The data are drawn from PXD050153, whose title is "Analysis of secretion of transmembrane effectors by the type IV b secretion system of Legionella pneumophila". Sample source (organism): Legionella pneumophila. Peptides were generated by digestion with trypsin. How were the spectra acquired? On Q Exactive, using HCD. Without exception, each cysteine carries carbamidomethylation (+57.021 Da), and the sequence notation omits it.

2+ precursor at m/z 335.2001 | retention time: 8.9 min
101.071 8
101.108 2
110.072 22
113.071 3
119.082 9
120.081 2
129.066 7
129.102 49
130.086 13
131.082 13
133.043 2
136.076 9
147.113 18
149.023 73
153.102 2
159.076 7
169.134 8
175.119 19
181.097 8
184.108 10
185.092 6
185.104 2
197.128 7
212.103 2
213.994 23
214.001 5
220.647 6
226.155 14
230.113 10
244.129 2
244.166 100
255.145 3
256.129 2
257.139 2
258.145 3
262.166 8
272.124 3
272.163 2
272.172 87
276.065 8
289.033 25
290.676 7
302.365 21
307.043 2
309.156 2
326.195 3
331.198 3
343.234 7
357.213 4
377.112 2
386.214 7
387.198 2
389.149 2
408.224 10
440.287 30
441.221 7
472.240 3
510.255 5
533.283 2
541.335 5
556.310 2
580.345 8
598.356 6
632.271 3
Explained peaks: {"147.113": "y1 +K", "244.166": "y2 +P", "343.234": "y3 +V", "440.287": "y4 +P", "220.647": "y4++", "541.335": "y5 +T", "598.356": "y6 +G", "129.066": "b2 +AG", "230.113": "b3 +T", "129.102": "y1-H2O", "130.086": "y1-NH3", "226.155": "y2-H2O", "262.166": "y5-H2O++", "580.345": "y6-H2O", "290.676": "y6-H2O++", "212.103": "b3-H2O", "309.156": "b4-H2O", "408.224": "b5-H2O", "101.071": "a2", "326.195": "precursor-H2O++", "256.129": "internal GTP", "101.108": "Imm-K"}
Possible sequences:
1) AGTPVPK - 0.99
PTMs: none | Theoretical neutral mass: 668.3857 Da | Intensity explained: 42% | Species: Legionella pneumophila | Observed mass: 668.386 Da | Residues the ladder does not order: none